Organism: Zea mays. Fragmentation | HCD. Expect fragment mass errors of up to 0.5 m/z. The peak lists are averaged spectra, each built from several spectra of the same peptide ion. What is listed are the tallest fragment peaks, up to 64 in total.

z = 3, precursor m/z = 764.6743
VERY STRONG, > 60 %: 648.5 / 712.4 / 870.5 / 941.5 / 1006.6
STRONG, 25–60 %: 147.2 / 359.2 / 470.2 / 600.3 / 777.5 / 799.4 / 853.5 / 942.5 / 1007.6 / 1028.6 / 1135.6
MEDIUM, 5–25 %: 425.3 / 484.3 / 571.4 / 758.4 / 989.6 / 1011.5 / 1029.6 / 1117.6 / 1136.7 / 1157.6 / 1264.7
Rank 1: DGC[Carbamidomethyl]HEISAASEENDELFQLK 0.99
Modifications: carbamidomethylation on C3; Elemental formula: C95H146N26O38S; Theoretical neutral mass: 2291.0012 Da; Share of listed intensity explained: 85%; Residues the ladder does not order: D1-H4, E5-I6, N13-D14, L16-L19
Peaks accounted for: y1 = 147.2 | b4 = 470.2 | y5 = 648.5 | b6 = 712.4 | b14 2+ = 758.4 | y6 = 777.5 | b7 = 799.4 | b8 = 870.5 | b9 = 941.5 | b9 isotope = 942.5 | y8-NH3 = 989.6 | y8 = 1006.6 | y8 isotope = 1007.6 | b10 = 1028.6 | b10 isotope = 1029.6 | y9-H2O = 1117.6 | y9 = 1135.6 | y9 isotope = 1136.7 | b11 = 1157.6 | y10 = 1264.7